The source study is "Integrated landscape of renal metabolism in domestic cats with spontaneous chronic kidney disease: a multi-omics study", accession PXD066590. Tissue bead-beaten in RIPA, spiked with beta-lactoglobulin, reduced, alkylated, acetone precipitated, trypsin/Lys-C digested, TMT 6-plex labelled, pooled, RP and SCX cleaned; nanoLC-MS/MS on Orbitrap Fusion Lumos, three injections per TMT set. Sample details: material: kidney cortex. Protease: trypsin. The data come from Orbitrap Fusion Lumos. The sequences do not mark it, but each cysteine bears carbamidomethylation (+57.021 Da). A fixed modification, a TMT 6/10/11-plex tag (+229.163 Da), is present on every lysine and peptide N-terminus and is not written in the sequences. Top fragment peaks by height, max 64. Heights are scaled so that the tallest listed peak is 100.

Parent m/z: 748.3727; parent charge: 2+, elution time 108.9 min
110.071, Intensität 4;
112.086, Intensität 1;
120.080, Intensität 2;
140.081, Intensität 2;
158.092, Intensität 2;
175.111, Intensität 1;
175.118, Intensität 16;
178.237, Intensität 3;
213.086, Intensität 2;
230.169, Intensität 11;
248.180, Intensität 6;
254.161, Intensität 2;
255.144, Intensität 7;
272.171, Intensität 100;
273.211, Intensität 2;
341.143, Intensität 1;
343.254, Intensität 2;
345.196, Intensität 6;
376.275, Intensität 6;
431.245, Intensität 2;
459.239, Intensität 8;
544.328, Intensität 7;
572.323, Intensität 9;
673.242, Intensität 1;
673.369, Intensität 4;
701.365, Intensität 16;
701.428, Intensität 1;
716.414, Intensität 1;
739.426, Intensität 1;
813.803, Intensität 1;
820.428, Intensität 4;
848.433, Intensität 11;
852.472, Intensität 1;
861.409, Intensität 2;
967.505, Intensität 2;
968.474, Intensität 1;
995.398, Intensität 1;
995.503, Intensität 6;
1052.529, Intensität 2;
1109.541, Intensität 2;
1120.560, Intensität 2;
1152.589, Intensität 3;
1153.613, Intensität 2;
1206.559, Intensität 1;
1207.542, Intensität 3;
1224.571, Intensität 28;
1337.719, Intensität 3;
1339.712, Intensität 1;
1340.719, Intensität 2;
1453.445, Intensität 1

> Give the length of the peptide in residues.
Its length is 11 residues.

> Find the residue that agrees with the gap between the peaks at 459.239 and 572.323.
Between the peaks lies a gap of 113.084, matching leucine or isoleucine (L/I), for which the residue mass is 113.084.

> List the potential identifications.
DNIEFFGGDPR [secure]

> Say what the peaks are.
y1 at 175.118, y2 at 272.171, b1 at 345.196, b2 at 459.239, b3 at 572.323, b4 at 701.365, b5 at 848.433, b6 at 995.503, b7 at 1052.529, b8 at 1109.541, b9 at 1224.571, y1-NH3 at 158.092, y2-H2O at 254.161, y2-NH3 at 255.144, b9-H2O at 1206.559, b9-NH3 at 1207.542, a2 at 431.245, a3 at 544.328, a4 at 673.369, a6 at 967.505, DP internal at 213.086, immonium R-NH3 at 112.086, immonium F at 120.080, tag ion at 230.169

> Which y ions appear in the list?
y1 and y2.

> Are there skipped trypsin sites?
Zero missed sites.

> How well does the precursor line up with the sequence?
The deviation from the calculated m/z of 748.3726 is +0.2 ppm.

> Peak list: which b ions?
b1, b2, b3, b4, b5, b6, b7, b8 and b9.